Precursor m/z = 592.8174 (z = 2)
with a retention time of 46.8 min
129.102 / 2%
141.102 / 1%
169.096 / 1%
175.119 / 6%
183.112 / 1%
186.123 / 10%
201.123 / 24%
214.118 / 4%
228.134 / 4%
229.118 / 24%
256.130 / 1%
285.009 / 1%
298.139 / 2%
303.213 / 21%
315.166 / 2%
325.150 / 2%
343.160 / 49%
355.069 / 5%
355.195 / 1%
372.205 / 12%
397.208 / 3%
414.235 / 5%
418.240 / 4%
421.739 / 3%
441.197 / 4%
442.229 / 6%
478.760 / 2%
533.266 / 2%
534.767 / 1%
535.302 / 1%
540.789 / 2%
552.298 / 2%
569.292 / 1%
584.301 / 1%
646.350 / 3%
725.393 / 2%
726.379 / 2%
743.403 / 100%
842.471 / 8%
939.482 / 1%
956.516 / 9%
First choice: DLNVPLDDKR (high)
Modified residues: none | Elemental formula: C50H85N15O18 | Monoisotopic mass: 1183.6197 Da | Mass error: +0.5 ppm | Matched intensity: 93% | Bond coverage: 9 of 9 | Protein match: Phosphoglycerate kinase (AXG93_1543s1030, A0A176VXE6) | Termini: one end was not made by the enzyme | Order not fixed by the main ion series: none
Annotated peaks: y1 at 175.119, internal-NV-CO at 186.123, a2 at 201.123, internal-NV at 214.118, internal-LN at 228.134, b2 at 229.118, y2 at 303.213, a3 at 315.166, b3-H2O at 325.150, b3 at 343.160, y6^2 at 372.205, a4 at 414.235, y3 at 418.240, y7^2 at 421.739, internal-PLDD at 441.197, b4 at 442.229, y8^2 at 478.760, y4 at 533.266, y9^2 at 535.302, internal-PLDDK at 569.292, p-NH3^2 at 584.301, y5 at 646.350, y6-H2O at 725.393, y6-NH3 at 726.379, y6 at 743.403, y7 at 842.471, y8-NH3 at 939.482, y8 at 956.516

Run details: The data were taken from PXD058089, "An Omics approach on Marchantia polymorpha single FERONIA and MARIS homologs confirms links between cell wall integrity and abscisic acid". The sample was taken from Marchantia polymorpha. The sample was digested using trypsin. Tandem mass spectra were obtained on Q Exactive Plus by means of HCD fragmentation.